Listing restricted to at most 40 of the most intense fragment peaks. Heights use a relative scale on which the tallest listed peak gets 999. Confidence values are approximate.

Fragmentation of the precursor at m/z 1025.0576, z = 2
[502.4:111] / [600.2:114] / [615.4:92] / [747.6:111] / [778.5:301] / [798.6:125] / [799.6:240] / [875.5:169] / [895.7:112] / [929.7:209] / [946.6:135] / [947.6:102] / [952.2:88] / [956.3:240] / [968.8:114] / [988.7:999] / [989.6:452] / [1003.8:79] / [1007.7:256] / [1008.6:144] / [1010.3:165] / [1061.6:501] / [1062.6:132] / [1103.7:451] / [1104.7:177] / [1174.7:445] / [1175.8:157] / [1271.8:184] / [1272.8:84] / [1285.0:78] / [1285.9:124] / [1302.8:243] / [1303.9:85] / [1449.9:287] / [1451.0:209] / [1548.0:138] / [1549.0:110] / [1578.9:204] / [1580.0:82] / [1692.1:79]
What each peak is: 502.4 is y(4) | 615.4 is y(5) | 747.6 is b(6) | 778.5 is y(6) | 875.5 is b(7) | 946.6 is b(8) | 947.6 is b(8) iso1 | 968.8 is y(16)^2 | 988.7 is y(8) | 989.6 is y(8) iso1 | 1061.6 is b(9) | 1062.6 is b(9) iso1 | 1103.7 is y(9) | 1104.7 is y(9) iso1 | 1174.7 is y(10) | 1175.8 is y(10) iso1 | 1271.8 is b(11) | 1272.8 is b(11) iso1 | 1302.8 is y(11) | 1303.9 is y(11) iso1 | 1449.9 is y(12) | 1451.0 is y(12) iso1 | 1548.0 is b(13) | 1549.0 is b(13) iso1 | 1578.9 is y(13) | 1580.0 is y(13) iso1 | 1692.1 is y(14)
Hits: {"LPFIEFQADPIYINQIK": "near certain"}
Formula: C99H149N21O26 | Calculated mass: 2048.0983 Da | Species: Staphylococcus aureus

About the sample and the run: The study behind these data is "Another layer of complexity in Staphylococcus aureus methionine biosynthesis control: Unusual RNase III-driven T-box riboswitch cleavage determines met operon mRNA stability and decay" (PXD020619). The sample was prepared from Staphylococcus aureus subsp. aureus str. Newman. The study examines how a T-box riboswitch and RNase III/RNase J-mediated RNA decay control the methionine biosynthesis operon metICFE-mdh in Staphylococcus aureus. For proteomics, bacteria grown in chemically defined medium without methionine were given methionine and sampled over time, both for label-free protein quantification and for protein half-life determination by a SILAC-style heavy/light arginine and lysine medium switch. Proteolysis was carried out with trypsin. Fragment ions were generated by CID. MS2 resolution: low (0.5 m/z tolerance).